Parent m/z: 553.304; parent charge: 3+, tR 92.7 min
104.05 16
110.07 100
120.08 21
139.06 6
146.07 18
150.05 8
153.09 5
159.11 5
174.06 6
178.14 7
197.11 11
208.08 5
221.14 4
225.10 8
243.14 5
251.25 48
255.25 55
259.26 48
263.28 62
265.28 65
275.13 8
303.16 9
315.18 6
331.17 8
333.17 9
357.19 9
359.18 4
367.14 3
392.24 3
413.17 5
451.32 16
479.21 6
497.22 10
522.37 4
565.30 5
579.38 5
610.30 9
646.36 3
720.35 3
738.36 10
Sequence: (ac)-MVSHLQLNNGAK(tmtpro) [very strong, 99%]
Modifications: acetylation on the N-terminus and a TMTpro tag on K12
Chemical formula: C65[13C]7H121N19[15N]2O21S
Theoretical neutral mass: 1656.8942 Da
Matched intensity: 30%
Cleavages seen: 5 of 11
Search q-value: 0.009
Protein's organism: Cricetulus griseus
Neutral mass: 1656.890 Da
Peak labels:
immonium M	104.05
immonium H	110.07
a1	146.07
y1	451.32
b4-H2O	479.21
b4	497.22
y3	579.38
b5	610.30
b6-H2O	720.35
b6	738.36

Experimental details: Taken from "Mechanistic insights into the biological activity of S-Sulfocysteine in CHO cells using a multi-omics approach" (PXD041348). Sampled organism(s): Cricetulus griseus. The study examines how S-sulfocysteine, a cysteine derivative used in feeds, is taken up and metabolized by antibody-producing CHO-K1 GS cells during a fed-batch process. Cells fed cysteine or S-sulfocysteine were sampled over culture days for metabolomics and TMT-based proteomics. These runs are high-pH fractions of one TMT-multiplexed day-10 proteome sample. Recorded for this sample: run type: fraction series; strain: CHO-K1 GS; material: cells; extract: tryptic peptides, high pH reversed-phase fraction; fraction: fraction 3. The enzyme used for digestion was trypsin. Instrument used: timsTOF Pro.